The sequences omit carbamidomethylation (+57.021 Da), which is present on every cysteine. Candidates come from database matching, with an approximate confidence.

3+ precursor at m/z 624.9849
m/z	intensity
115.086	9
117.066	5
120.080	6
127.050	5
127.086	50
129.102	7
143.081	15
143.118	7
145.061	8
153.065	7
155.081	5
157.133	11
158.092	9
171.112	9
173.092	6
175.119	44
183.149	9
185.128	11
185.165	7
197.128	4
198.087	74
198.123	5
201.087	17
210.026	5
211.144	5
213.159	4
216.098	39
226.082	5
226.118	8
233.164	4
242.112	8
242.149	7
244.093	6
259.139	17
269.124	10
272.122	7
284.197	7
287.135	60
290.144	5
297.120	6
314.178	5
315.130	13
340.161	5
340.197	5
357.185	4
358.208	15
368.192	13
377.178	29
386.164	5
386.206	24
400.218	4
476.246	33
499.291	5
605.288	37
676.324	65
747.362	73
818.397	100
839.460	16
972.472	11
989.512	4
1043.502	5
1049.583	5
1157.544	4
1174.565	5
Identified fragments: AA-CO internal at 115.086; a2 at 117.066; b2-H2O at 127.050; AA internal at 143.081; AV-CO internal at 143.118; b2 at 145.061; LA-CO internal at 157.133; y1-NH3 at 158.092; AV internal at 171.112; AE-CO internal at 173.092; y1 at 175.119; LA internal at 185.128; VL-CO internal at 185.165; b3-H2O at 198.087; AE internal at 201.087; VL internal at 213.159; b3 at 216.098; EN-H2O internal at 226.082; AAV internal at 242.149; EN internal at 244.093; a4 at 259.139; b4-H2O at 269.124; AAE internal at 272.122; AVL internal at 284.197; b4 at 287.135; y2 at 290.144; AEN-H2O internal at 297.120; AEN internal at 315.130; NAK[+43.0058] internal at 357.185; a5 at 358.208; b5-H2O at 368.192; y3 at 377.178; AENA internal at 386.164; b5 at 386.206; y4 at 476.246; b6 at 499.291; y5 at 605.288; y6 at 676.324; y7 at 747.362; y8 at 818.397; y9-NH3 at 972.472; y10-NH3 at 1043.502; y11-NH3 at 1157.544
Best hit: GSAAVLAENAK[+43.0058]AAAEVSDR, fairly high, 90%
Bonds covered: 13 of 18 | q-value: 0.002 | Source protein: Band 7 protein (SEA0026, Q54705) | Residues: 339-357 | Protein's organism: Synechococcus elongatus | Observed mass: 1871.933 Da

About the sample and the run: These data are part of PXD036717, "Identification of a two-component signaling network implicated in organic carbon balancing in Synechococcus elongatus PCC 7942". Origin (species): Synechococcus elongatus PCC 7942 = FACHB-805. Sample details: strain: PCC 7942; material: cells; genotype: sucrose export strain (CscB-SPS); extract: streptavidin-enriched biotinylated proteins; comparison: ManS-APEX2 bait versus parent strain without fusion. Digestion was done with trypsin. Measured on Q Exactive. Peaks come from MaxQuant's processed lists, in which most multiply charged fragments are given as 1+.